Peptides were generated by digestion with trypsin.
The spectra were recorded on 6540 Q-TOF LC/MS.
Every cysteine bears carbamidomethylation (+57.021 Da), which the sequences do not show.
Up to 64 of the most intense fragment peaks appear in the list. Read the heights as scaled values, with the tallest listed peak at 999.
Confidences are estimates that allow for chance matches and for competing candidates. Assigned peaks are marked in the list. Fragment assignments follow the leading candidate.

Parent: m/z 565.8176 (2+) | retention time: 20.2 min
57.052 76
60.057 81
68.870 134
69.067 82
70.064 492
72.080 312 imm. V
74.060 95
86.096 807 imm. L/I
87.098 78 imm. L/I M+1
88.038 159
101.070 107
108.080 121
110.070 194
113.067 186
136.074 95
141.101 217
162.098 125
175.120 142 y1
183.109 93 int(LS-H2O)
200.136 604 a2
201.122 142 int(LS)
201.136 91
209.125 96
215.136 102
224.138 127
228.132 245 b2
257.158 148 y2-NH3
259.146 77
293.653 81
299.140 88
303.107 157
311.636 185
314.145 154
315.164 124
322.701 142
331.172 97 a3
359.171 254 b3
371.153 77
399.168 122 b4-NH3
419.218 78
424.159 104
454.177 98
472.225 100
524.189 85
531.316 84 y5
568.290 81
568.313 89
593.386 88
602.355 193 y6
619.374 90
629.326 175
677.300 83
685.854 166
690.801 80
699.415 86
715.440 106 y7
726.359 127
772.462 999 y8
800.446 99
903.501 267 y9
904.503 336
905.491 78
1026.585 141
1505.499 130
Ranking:
1. NLMGIAGLSVR	99%
Modified residues: none; Elemental formula: C48H87N15O14S; Explained intensity: 44%; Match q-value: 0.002; Measured neutral mass: 1129.621 Da